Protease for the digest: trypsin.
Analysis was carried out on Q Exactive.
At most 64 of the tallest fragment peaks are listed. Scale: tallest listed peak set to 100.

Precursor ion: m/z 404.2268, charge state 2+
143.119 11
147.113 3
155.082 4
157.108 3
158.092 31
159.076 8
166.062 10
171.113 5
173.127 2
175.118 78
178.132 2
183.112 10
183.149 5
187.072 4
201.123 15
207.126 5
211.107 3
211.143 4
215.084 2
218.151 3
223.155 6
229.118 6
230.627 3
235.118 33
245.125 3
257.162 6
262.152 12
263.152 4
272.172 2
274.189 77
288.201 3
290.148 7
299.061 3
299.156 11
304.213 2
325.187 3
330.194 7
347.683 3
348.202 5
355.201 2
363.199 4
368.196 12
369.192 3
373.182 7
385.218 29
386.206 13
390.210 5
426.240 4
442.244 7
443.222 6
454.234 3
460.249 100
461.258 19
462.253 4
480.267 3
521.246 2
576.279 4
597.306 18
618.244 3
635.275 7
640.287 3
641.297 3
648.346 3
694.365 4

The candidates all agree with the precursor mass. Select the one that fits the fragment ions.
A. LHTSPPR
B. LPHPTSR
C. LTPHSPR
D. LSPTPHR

Pick B, LPHPTSR.

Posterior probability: 99%
Explained peaks: 157.108 = y1-H2O | 158.092 = y1-NH3 | 175.118 = y1 | 183.149 = a2 | 211.143 = b2 | 230.627 = y4++ | 235.118 = int. PH | 245.125 = y2-NH3 | 262.152 = y2 | 290.148 = y5-H2O++ | 299.156 = y5++ | 330.194 = b3-H2O | 347.683 = y6++ | 348.202 = b3 | 363.199 = y3 | 442.244 = y4-H2O | 443.222 = y4-NH3 | 460.249 = y4 | 597.306 = y5 | 694.365 = y6